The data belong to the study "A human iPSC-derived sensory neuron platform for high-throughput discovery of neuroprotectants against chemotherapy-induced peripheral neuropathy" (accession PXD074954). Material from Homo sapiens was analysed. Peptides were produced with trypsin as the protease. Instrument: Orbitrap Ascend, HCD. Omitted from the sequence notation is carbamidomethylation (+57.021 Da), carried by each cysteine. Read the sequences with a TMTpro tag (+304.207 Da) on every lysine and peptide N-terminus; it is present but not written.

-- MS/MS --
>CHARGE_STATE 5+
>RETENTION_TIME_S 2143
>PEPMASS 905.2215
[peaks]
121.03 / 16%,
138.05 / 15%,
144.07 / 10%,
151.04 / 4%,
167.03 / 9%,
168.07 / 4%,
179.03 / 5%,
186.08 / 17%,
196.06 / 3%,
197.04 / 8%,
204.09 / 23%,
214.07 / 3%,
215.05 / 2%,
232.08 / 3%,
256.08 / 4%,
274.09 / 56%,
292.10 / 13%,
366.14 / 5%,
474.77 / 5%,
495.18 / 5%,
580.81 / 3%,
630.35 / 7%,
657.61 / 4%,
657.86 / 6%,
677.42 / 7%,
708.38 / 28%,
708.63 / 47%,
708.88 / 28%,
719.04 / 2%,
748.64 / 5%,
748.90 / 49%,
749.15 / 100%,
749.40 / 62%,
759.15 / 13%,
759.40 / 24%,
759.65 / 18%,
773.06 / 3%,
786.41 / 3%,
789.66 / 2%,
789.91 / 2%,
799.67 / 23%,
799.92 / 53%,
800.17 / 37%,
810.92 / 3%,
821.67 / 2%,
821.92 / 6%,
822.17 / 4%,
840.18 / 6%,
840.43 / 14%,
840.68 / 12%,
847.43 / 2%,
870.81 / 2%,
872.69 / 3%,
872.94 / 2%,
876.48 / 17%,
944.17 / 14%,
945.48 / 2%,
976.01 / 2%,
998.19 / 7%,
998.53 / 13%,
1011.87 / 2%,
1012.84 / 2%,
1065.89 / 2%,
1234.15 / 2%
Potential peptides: no confident match
Measured neutral mass: 4521.071 Da